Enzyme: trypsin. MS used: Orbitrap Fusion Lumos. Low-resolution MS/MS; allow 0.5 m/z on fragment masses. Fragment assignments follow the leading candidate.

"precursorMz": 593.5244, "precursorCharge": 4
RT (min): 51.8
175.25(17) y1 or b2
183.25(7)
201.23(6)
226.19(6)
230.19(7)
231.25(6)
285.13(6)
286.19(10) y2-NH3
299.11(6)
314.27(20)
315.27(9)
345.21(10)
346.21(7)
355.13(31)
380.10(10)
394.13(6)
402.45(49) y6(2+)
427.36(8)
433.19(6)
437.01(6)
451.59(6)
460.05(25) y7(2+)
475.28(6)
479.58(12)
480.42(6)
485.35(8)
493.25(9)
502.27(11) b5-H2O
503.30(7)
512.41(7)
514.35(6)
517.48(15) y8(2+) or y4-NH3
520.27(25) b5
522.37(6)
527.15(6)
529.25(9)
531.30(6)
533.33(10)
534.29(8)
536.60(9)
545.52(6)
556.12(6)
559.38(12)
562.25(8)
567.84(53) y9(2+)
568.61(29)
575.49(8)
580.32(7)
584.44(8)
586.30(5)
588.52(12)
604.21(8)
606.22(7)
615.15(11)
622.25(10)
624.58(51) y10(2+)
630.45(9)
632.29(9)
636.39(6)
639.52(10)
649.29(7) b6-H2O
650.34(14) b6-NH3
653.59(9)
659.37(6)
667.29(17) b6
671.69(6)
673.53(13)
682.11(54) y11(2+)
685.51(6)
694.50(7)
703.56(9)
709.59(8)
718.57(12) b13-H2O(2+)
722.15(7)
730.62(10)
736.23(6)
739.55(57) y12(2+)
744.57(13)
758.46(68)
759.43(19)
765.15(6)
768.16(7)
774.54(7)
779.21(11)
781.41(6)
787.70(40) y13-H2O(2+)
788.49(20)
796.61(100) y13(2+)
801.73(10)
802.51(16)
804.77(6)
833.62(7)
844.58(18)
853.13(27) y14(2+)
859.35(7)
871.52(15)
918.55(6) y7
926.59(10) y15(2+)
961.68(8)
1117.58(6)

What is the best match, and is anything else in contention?
SSC[+57.0215]NAFINDDITDDIRC[+57.0215]AKR
Confidence in the match: high

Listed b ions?
b5 and b6.

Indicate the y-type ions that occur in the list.
y6, y7, y9, y10, y11, y12, y13, y14 and y15.

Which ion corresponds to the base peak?
The identity of the m/z 796.61 peak is y13(2+): the last 13 residues (NDDITDDIRCAKR), charge 2+.